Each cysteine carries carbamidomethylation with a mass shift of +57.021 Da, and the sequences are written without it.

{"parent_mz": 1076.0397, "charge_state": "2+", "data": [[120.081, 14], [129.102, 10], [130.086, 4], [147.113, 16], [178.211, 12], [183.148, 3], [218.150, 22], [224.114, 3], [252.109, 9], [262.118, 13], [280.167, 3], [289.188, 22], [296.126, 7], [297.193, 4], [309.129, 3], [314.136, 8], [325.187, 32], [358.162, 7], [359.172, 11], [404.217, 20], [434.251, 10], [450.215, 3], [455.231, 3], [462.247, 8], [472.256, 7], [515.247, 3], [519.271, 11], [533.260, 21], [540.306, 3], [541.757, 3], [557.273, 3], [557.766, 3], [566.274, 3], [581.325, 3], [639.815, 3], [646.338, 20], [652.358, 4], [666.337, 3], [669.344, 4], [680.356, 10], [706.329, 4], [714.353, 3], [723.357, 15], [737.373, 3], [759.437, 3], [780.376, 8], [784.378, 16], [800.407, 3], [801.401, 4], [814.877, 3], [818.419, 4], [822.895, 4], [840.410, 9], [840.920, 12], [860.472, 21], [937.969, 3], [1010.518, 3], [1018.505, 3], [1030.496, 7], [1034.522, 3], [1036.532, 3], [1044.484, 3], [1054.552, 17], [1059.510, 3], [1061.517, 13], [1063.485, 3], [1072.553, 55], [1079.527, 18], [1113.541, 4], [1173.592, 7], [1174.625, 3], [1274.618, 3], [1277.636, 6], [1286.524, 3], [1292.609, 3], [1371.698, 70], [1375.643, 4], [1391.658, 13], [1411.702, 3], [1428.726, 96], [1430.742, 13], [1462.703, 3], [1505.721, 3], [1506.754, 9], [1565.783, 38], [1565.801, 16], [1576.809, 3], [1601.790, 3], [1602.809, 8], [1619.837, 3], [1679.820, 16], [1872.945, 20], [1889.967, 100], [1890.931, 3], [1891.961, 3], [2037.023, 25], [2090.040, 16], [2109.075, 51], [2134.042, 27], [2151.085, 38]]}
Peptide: (+43.01)-AFPINHGPTTPDTLLEDAAK
Probability correct: 80%
Peak labels:
ion	m/z
F immonium	120.081
y1-18	129.102
y1-17	130.086
y1	147.113
y2	218.150
internal-NH-28	224.114
internal-NH	252.109
b2	262.118
y3	289.188
internal-TPD-18	296.126
internal-NHG	309.129
internal-TPD	314.136
internal-PIN	325.187
internal-LED	358.162
b3	359.172
y4	404.217
internal-PINH	462.247
b4	472.256
y5-18	515.247
internal-PINHG	519.271
y5	533.260
internal-PDTLL	540.306
y6	646.338
internal-PDTLLE	669.344
b6-17	706.329
b6	723.357
y7	759.437
b7	780.376
b15-17(2+)	801.401
y16(2+)	840.410
y8	860.472
y19-17(2+)	1010.518
y10-18	1054.552
b10-18	1061.517
y10	1072.553
b10	1079.527
y11	1173.592
y13	1371.698
b13-17	1375.643
y14-17	1411.702
y14	1428.726
b14	1505.721
y15	1565.783
b15-17	1601.790
y16	1679.820
y18-17	1872.945
y18	1889.967
y19	2037.023
p	2151.085

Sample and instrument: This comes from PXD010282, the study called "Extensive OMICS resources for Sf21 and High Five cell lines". The study's record names Spodoptera frugiperda and Trichoplusia ni. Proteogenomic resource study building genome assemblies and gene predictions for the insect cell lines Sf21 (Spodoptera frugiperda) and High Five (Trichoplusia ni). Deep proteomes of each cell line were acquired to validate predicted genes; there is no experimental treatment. Experimental condition: strain: High Five; material: cells; extract: tryptic peptides, high pH reversed-phase prefractionated; method: MaxQuant Andromeda peak list, HCD FTMS. For digestion, trypsin was used. Fragment m/z values are singly charged equivalents where a charge could be assigned, and as recorded otherwise.